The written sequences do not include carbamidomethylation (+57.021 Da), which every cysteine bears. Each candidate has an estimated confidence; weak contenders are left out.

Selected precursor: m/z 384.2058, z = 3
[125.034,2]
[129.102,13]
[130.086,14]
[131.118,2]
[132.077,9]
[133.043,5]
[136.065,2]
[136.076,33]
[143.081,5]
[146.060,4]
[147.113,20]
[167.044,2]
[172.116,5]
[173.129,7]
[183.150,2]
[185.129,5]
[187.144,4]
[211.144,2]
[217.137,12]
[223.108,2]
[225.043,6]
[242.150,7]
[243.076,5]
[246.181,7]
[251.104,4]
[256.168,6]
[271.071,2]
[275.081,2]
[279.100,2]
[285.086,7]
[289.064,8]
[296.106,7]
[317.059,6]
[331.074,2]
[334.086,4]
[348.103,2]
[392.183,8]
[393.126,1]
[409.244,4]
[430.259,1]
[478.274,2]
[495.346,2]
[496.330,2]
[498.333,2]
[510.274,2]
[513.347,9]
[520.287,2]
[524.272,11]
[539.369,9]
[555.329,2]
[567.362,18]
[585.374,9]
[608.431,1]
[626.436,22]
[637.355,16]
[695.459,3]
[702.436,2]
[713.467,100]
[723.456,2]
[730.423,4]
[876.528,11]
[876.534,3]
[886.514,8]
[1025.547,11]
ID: NCYSLRPLK - 98%
Calculated monoisotopic mass: 1149.5965 Da
Precursor mass error: -0.8 ppm
Backbone bonds with an ion: 5 of 8
Protein match: Protein argonaute-2-like (LOC113497680, A0A7E5VYF7)
Species: Trichoplusia ni
Order not fixed by the main ion series: N1-C2, R6-L8
Peak labels:
713.47,y6
136.08,imm(Y)
626.44,y5
147.11,y1
130.09,y1-NH3
129.10,y1-H2O
876.53,y7
513.35,y4
133.04,imm(C(cam))
251.10,internal YS
695.46,y6-H2O
211.14,internal PL
183.15,internal PL-CO
223.11,internal YS-CO
496.33,y4-NH3
510.27,y8-NH3²⁺
275.08,b2
520.29,internal YSLR
430.26,y7-NH3²⁺

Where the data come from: The study covers Spodoptera frugiperda and Trichoplusia ni. The digest was prepared with trypsin. Note that fragments of known charge are reported as if singly charged.